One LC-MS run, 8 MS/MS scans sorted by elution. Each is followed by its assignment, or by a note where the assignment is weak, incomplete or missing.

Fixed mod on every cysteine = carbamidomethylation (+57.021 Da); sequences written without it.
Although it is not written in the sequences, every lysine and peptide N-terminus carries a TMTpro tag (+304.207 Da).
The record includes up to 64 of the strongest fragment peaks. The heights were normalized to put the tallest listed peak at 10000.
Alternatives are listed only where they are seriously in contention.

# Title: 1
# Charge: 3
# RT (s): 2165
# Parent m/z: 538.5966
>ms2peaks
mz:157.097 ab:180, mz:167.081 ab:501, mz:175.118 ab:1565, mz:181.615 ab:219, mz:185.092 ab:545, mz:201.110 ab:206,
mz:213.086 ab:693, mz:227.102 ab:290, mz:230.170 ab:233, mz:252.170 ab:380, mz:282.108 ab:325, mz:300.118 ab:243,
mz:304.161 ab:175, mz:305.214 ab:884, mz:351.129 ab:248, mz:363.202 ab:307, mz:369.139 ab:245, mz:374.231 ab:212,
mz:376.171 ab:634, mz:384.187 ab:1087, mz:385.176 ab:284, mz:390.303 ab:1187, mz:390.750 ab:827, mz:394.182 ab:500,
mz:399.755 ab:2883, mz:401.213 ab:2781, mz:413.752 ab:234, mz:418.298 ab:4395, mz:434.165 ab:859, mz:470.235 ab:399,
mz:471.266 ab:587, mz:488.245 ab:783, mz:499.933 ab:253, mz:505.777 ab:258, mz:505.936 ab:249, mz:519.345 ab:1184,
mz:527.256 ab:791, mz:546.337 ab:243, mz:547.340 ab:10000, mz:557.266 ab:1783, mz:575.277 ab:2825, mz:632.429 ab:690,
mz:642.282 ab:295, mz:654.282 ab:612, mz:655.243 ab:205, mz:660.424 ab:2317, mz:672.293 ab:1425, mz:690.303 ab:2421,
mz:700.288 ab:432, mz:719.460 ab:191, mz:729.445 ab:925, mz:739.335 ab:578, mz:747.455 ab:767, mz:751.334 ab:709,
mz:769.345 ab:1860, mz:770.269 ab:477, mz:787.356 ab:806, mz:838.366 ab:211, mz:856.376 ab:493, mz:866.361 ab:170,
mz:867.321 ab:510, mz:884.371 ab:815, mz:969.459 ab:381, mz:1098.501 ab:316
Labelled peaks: 175.118 [y(1) +R] | 304.161 [y(2) +E] | 401.213 [y(3) +P] | 201.110 [y(3)^2+] | 488.245 [y(4) +S] | 655.243 [y(5) +S[Phospho]] | 770.269 [y(6) +D] | 867.321 [y(7) +P] | 434.165 [y(7)^2+] | 418.298 [b(1) +L] | 547.340 [b(2) +E] | 660.424 [b(3) +I] | 747.455 [b(4) +S] | 384.187 [y(3)-NH3] | 470.235 [y(4)-H2O] | 557.266 [y(5)-H3PO4] | 672.293 [y(6)-H3PO4] | 769.345 [y(7)-H3PO4] | 385.176 [y(7)-H3PO4^2+] | 856.376 [y(8)-H3PO4] | 969.459 [y(9)-H3PO4] | 1098.501 [y(10)-H3PO4] | 729.445 [b(4)-H2O] | 390.303 [a(1)] | 519.345 [a(2)] | 632.429 [a(3)] | 719.460 [a(4)] | 505.936 [p-H3PO4^3+] | 157.097 [SP-CO internal] | 167.081 [SP-H2O internal] | 185.092 [SP internal] | 213.086 [PD internal] | 227.102 [PE internal] | 282.108 [SPD-H2O internal] | 300.118 [SPD internal] | 305.214 [cleaved tag]
Possible identities: {"LEISPDS[Phospho]SPER": 0.70, "LEISPDSS[Phospho]PER": 0.15, "LEIS[Phospho]PDSSPER": 0.15}
From protein: Plakophilin-2 (PKP2, Q99959) | Location: 148-158 | Taxon: Homo sapiens

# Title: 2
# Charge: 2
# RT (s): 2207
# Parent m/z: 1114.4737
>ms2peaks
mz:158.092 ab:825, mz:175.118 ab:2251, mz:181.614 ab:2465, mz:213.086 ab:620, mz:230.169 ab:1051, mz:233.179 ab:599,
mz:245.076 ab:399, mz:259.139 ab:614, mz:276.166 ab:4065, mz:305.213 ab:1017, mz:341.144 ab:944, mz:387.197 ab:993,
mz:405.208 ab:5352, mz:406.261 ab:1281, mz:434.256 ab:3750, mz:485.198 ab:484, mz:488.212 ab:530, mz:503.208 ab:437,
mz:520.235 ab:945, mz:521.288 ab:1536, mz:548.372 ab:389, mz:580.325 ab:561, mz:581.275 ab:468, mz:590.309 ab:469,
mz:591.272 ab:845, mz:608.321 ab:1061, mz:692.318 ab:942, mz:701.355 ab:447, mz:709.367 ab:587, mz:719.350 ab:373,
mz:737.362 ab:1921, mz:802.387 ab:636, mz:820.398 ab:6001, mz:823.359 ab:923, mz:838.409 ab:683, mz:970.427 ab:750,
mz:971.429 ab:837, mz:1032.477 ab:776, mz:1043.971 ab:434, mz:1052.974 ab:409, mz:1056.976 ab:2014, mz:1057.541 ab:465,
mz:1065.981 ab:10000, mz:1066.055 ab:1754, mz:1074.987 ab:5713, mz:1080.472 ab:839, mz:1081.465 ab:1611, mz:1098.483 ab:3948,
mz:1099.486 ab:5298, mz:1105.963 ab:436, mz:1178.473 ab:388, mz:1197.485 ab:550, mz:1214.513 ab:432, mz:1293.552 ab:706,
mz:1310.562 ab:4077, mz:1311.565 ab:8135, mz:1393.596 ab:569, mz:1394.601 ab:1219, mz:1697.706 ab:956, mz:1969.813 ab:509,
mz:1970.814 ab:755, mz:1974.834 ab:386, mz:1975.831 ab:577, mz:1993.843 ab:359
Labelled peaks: 175.118 [y(1) +R] | 276.166 [y(2) +T] | 405.208 [y(3) +E] | 520.235 [y(4) +D] | 591.272 [y(5) +A] | 692.318 [y(6) +T] | 823.359 [y(7) +M] | 970.427 [y(8) +F] | 1098.483 [y(9) +Q] | 1310.562 [y(11) +PD] | 434.256 [b(1) +E] | 521.288 [b(2) +S] | 608.321 [b(3) +S] | 737.362 [b(4) +E] | 158.092 [y(1)-NH3] | 259.139 [y(2)-NH3] | 387.197 [y(3)-H2O] | 503.208 [y(4)-NH3] | 1080.472 [y(9)-H2O] | 1081.465 [y(9)-NH3] | 1393.596 [y(12)-H3PO4] | 590.309 [b(3)-H2O] | 719.350 [b(4)-H2O] | 820.398 [b(5)-H3PO4] | 1032.477 [b(7)-H3PO4] | 406.261 [a(1)] | 580.325 [a(3)] | 709.367 [a(4)] | 1105.963 [p-NH3^2+] | 213.086 [PD internal] | 245.076 [DE internal] | 341.144 [PDQ internal] | 488.212 [PDQF internal] | 305.213 [cleaved tag] | 971.429 [y(8) 13C] | 1099.486 [y(9) 13C]
Possible identities: {"ESSET[Phospho]PDQFMTADETR": 0.99}
Explained intensity: 58% | From protein: CD44 antigen (CD44, P16070) | Location: 716-731 | Taxon: Homo sapiens

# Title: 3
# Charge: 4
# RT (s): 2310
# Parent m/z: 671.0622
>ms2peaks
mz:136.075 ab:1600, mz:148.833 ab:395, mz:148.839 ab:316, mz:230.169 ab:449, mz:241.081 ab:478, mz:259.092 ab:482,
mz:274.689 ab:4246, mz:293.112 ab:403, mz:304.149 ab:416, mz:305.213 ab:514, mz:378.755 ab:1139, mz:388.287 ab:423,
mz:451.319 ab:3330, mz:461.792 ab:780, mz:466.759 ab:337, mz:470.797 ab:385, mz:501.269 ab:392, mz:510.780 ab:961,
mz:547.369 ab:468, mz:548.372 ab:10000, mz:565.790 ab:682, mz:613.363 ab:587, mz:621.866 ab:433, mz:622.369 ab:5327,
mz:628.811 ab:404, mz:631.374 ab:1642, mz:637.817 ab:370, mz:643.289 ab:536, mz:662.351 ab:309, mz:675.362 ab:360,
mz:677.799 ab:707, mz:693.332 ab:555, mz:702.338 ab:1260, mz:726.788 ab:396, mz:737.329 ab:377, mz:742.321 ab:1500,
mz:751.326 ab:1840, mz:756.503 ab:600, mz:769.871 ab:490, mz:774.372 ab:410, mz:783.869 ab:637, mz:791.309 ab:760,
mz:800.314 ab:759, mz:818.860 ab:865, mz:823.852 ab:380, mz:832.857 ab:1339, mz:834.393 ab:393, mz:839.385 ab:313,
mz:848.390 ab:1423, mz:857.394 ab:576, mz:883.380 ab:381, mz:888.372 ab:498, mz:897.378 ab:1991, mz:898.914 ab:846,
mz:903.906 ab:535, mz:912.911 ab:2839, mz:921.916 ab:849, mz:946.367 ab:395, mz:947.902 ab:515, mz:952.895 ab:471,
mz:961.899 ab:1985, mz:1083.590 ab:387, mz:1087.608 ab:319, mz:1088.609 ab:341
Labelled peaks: 451.319 [y(1) +K] | 548.372 [y(2) +P] | 274.689 [y(2)^2+] | 800.314 [b(11)^2+] | 946.367 [b(13)^2+ +YE] | 675.362 [b(4)-H3PO4] | 466.759 [b(6)-H3PO4^2+] | 643.289 [b(9)-H3PO4^2+] | 726.788 [b(10)-H2O^2+] | 751.326 [b(11)-H3PO4^2+] | 791.309 [b(11)-H2O^2+] | 832.857 [b(12)-H3PO4^2+] | 897.378 [b(13)-H3PO4^2+] | 961.899 [b(14)-H3PO4^2+] | 241.081 [EE-H2O internal] | 259.092 [EE internal] | 293.112 [EY internal] | 136.075 [imm. Y] | 305.213 [cleaved tag]
Possible identities: {"T[Phospho]ASETRS[Phospho]EGSEYEEIPK": 0.40, "TAS[Phospho]ETRS[Phospho]EGSEYEEIPK": 0.35, "TASET[Phospho]RS[Phospho]EGSEYEEIPK": 0.10}
From protein: Protein PRRC2A (PRRC2A, P48634) | Location: 1083-1099 | Taxon: Homo sapiens

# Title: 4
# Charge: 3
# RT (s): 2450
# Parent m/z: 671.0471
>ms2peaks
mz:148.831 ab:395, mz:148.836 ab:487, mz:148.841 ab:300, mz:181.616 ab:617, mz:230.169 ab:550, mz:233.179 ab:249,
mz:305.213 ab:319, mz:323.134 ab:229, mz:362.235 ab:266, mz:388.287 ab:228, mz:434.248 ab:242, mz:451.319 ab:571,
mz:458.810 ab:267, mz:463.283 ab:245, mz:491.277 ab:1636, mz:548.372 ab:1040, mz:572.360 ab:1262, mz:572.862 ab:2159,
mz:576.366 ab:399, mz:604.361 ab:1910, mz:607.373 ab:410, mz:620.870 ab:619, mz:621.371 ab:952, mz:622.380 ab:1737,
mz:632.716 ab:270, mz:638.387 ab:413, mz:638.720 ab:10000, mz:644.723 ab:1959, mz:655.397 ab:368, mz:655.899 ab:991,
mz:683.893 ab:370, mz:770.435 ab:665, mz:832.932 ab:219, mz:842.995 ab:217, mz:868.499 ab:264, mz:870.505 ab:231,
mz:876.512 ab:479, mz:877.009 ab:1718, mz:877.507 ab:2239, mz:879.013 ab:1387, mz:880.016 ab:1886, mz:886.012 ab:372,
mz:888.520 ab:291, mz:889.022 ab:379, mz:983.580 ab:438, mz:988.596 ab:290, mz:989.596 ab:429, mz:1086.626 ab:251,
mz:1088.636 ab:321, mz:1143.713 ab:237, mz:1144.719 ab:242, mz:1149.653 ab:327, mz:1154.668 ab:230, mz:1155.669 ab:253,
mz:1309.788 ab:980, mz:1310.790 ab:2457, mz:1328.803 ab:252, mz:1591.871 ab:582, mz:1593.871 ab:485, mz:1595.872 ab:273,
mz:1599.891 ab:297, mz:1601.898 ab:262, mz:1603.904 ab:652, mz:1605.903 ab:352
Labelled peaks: 451.319 [y(1) +K] | 548.372 [y(2) +P] | 1143.713 [y(7)] | 572.360 [y(7)^2+] | 362.235 [b(1) +G] | 491.277 [b(2) +E] | 604.361 [b(3) +I] | 1309.788 [y(9)-H3PO4] | 655.397 [y(9)-H3PO4^2+] | 770.435 [b(5)-H3PO4] | 463.283 [a(2)] | 576.366 [a(3)] | 638.387 [p-H3PO4^3+] | 305.213 [cleaved tag] | 1144.719 [y(7) 13C]
Possible identities: {"GEIPS[Phospho]PQLTRPK": 0.99}
Explained intensity: 21% | From protein: Isoform 6 of Ankyrin repeat and KH domain-containing protein 1 (ANKHD1, Q8IWZ3-6) | Location: 2535-2546 | Taxon: Homo sapiens

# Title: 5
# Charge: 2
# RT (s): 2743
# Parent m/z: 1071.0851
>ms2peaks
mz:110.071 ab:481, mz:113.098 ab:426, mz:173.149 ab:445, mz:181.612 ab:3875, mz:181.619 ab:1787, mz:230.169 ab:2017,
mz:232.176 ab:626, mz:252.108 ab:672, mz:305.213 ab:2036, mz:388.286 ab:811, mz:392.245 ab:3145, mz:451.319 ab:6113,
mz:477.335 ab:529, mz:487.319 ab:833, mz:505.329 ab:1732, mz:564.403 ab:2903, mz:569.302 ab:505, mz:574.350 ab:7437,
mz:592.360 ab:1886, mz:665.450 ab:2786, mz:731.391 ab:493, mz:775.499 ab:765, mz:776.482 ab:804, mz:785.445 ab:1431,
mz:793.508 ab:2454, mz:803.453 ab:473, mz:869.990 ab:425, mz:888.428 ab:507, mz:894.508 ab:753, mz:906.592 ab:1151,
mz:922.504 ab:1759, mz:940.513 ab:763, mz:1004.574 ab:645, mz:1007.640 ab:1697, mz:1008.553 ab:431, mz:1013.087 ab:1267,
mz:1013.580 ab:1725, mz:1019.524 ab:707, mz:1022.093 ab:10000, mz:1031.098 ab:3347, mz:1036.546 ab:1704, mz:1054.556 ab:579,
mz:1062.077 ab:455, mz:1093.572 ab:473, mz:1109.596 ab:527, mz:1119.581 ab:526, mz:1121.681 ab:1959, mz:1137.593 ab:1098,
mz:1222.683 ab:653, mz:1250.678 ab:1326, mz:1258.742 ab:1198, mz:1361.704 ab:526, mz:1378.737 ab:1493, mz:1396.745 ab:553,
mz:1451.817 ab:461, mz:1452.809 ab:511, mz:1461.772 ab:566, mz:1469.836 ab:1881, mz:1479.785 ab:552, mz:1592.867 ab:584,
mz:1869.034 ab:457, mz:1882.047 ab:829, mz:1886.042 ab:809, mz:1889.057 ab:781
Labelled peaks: 451.319 [y(1) +K] | 564.403 [y(2) +L] | 665.450 [y(3) +T] | 793.508 [y(4) +Q] | 906.592 [y(5) +L] | 1007.640 [y(6) +T] | 1121.681 [y(7) +N] | 1258.742 [y(8) +H] | 1469.836 [y(10) +PN] | 392.245 [b(1) +S] | 505.329 [b(2) +L] | 775.499 [y(4)-H2O] | 776.482 [y(4)-NH3] | 1451.817 [y(10)-H2O] | 1452.809 [y(10)-NH3] | 487.319 [b(2)-H2O] | 574.350 [b(3)-H3PO4] | 785.445 [b(5)-H3PO4] | 922.504 [b(6)-H3PO4] | 1036.546 [b(7)-H3PO4] | 1137.593 [b(8)-H3PO4] | 569.302 [b(8)-H3PO4^2+] | 1250.678 [b(9)-H3PO4] | 1378.737 [b(10)-H3PO4] | 1479.785 [b(11)-H3PO4] | 1592.867 [b(12)-H3PO4] | 477.335 [a(2)] | 1022.093 [p-H3PO4^2+] | 1062.077 [p-H2O^2+] | 252.108 [NH internal] | 110.071 [imm. H] | 305.213 [cleaved tag]
Possible identities: {"SLS[Phospho]PNHNTLQTLK": 0.99}
Explained intensity: 67% | From protein: E3 ubiquitin-protein ligase MYCBP2 (MYCBP2, O75592) | Location: 2787-2799 | Taxon: Homo sapiens

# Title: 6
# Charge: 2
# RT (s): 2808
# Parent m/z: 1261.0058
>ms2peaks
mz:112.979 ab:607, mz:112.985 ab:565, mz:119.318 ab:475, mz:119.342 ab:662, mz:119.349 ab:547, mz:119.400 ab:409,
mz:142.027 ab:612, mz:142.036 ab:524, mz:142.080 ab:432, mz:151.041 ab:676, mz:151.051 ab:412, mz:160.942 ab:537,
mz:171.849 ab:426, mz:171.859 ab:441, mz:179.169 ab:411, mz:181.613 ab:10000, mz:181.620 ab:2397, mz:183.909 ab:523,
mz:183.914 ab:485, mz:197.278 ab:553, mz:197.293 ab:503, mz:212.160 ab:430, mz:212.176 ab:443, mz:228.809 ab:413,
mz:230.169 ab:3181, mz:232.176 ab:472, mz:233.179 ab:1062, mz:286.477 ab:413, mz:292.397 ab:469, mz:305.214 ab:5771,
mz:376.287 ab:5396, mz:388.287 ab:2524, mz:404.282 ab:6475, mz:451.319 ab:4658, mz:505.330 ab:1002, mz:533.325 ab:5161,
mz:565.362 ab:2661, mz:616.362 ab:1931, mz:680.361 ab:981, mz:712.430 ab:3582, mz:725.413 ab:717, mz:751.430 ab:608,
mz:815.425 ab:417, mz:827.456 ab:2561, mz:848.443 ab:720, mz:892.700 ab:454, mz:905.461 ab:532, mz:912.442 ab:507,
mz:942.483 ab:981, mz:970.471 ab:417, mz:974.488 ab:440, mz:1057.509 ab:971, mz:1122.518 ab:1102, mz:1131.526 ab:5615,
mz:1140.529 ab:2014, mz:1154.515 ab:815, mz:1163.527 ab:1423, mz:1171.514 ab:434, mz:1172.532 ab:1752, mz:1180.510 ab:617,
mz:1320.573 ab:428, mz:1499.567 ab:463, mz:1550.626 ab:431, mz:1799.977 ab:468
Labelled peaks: 451.319 [y(1) +K] | 565.362 [y(2) +N] | 712.430 [y(3) +F] | 827.456 [y(4) +D] | 942.483 [y(5) +D] | 1057.509 [y(6) +D] | 1172.532 [y(7) +D] | 404.282 [b(1) +V] | 533.325 [b(2) +E] | 680.361 [b(3) +M[Oxidation]] | 1154.515 [y(7)-H2O] | 616.362 [b(3)-CH4SO] | 912.442 [b(5)-H3PO4] | 376.287 [a(1)] | 505.330 [a(2)] | 305.214 [cleaved tag]
Possible identities: {"VEM[Oxidation]YS[Phospho]GS[Phospho]DDDDDFNK": 0.90, "VEM[Oxidation]Y[Phospho]S[Phospho]GSDDDDDFNK": 0.05}
Explained intensity: 48% | From protein: Eukaryotic translation initiation factor 5B (EIF5B, O60841) | Location: 131-145 | Taxon: Homo sapiens

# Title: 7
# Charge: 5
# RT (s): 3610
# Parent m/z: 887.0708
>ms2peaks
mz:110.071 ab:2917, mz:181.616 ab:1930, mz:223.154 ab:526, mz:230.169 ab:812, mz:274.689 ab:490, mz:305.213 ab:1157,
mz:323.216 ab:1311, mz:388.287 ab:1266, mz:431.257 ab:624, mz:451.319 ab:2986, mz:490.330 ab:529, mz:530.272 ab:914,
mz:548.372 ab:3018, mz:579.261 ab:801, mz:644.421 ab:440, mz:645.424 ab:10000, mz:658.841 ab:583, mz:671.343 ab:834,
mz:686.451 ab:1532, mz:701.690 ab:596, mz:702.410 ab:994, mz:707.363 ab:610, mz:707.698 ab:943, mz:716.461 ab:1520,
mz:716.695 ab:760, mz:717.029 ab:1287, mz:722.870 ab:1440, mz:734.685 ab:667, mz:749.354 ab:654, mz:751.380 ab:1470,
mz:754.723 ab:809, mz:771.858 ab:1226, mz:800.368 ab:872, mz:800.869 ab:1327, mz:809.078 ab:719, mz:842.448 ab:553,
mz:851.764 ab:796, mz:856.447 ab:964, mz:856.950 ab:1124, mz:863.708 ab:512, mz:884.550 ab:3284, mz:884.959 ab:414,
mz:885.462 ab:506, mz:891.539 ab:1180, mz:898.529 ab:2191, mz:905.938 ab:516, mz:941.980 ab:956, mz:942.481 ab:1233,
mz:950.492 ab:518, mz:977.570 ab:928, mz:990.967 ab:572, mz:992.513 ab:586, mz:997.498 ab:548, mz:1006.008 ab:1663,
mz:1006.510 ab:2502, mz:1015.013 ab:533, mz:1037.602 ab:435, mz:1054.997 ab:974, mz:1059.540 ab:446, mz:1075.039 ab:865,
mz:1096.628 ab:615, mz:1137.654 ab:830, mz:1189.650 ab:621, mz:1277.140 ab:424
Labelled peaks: 451.319 [y(1) +K] | 548.372 [y(2) +P] | 274.689 [y(2)^2+] | 645.424 [y(3) +P] | 323.216 [y(3)^2+] | 716.461 [y(4) +A] | 884.550 [y(6) +PA] | 1096.628 [y(8) +PD] | 891.539 [y(12)^2+] | 579.261 [b(7)^2+] | 771.858 [b(11)^2+] | 800.368 [b(12)^2+ +G] | 990.967 [b(16)^2+] | 1054.997 [b(17)^2+ +Q] | 749.354 [b(18)^3+ +H] | 431.257 [b(2)-H3PO4] | 1059.540 [b(7)-H3PO4] | 530.272 [b(7)-H3PO4^2+] | 658.841 [b(10)-H3PO4^2+] | 722.870 [b(11)-H3PO4^2+] | 751.380 [b(12)-H3PO4^2+] | 856.447 [b(14)-H3PO4^2+] | 884.959 [b(15)-H3PO4^2+] | 941.980 [b(16)-H3PO4^2+] | 1006.008 [b(17)-H3PO4^2+] | 490.330 [GK internal] | 686.451 [PVGK internal] | 702.410 [GKPD internal] | 898.529 [PVGKPD internal] | 110.071 [imm. H] | 305.213 [cleaved tag] | 800.869 [b(12)^2+ 13C] | 856.950 [b(14)-H3PO4^2+ 13C] | 885.462 [b(15)-H3PO4^2+ 13C] | 942.481 [b(16)-H3PO4^2+ 13C] | 1006.510 [b(17)-H3PO4^2+ 13C]
Possible identities: {"GS[Phospho]IDREDGSLQGPIGNQHIYQPVGKPDPAAPPK": 0.99}
Explained intensity: 72% | From protein: Focal adhesion kinase 1 (PTK2, Q05397) | Location: 842-874 | Taxon: Homo sapiens

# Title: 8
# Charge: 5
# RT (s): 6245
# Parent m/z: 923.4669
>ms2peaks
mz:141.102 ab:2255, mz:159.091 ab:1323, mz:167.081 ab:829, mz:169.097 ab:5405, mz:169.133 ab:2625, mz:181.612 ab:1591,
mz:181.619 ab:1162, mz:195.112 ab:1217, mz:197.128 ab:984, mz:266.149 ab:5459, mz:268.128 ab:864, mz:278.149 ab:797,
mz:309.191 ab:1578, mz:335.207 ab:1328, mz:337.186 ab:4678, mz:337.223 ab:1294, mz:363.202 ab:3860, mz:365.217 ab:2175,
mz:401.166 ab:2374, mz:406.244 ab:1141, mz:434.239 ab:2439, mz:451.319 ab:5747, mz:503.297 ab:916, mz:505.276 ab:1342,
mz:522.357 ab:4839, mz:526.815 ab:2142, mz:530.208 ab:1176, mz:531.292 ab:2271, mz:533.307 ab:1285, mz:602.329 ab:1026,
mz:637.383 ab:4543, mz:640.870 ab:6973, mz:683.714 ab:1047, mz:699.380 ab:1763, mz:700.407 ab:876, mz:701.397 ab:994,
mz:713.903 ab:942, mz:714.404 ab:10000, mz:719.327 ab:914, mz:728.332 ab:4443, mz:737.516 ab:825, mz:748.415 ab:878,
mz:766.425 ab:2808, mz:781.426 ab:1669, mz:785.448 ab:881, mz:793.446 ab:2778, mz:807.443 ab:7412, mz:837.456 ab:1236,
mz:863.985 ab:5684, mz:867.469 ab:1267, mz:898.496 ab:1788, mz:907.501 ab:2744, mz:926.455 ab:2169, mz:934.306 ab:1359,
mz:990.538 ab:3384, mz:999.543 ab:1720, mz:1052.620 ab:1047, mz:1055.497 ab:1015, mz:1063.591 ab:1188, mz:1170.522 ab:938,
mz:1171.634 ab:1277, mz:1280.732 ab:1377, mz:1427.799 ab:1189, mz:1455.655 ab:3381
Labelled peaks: 451.319 [y(1) +K] | 522.357 [y(2) +A] | 637.383 [y(3) +D] | 766.425 [y(4) +E] | 926.455 [y(5) +C] | 1055.497 [y(6) +E] | 1170.522 [y(7) +D] | 1455.655 [y(10) +PST] | 728.332 [y(10)^2+] | 737.516 [b(1) +K] | 1052.620 [b(4) +AED] | 526.815 [b(4)^2+] | 1280.732 [b(6) +LD] | 640.870 [b(6)^2+] | 1427.799 [b(7) +F] | 714.404 [b(7)^2+] | 807.443 [b(8)^2+ +W] | 863.985 [b(9)^2+ +L] | 907.501 [b(10)^2+ +S] | 748.415 [y(4)-H2O] | 719.327 [y(10)-H2O^2+] | 898.496 [b(10)-H2O^2+] | 999.543 [b(12)-H3PO4^2+] | 141.102 [PA-CO internal] | 169.097 [PA internal] | 169.133 [PV-CO internal] | 195.112 [PP internal] | 197.128 [PV internal] | 266.149 [PPA internal] | 337.186 [PAPA internal] | 363.202 [PPPA internal] | 365.217 [PAPV internal] | 401.166 [PSTD internal] | 434.239 [PPAPA internal] | 505.276 [PAPAPA internal] | 530.208 [PSTDE internal] | 531.292 [PPPAPA internal] | 533.307 [PAPAPV internal] | 159.091 [imm. W]
Possible identities: {"KAEDLDFWLSTT[Phospho]PPPAPAPAPAPVPSTDECEDAK": 0.60, "KAEDLDFWLS[Phospho]TTPPPAPAPAPAPVPSTDECEDAK": 0.15, "KAEDLDFWLST[Phospho]TPPPAPAPAPAPVPSTDECEDAK": 0.15}
From protein: Isoform 2 of AP-3 complex subunit delta-1 (AP3D1, O14617-2) | Location: 776-809 | Taxon: Homo sapiens

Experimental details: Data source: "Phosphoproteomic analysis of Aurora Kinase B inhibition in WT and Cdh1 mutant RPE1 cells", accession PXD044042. Sample species: Homo sapiens. The sample: strain: RPE1; material: cells; tmt mix: wild type and Cdh1 mutant, barasertib and untreated. Protein digestion was performed with trypsin. Mass spectrometer Orbitrap Eclipse, fragmentation HCD.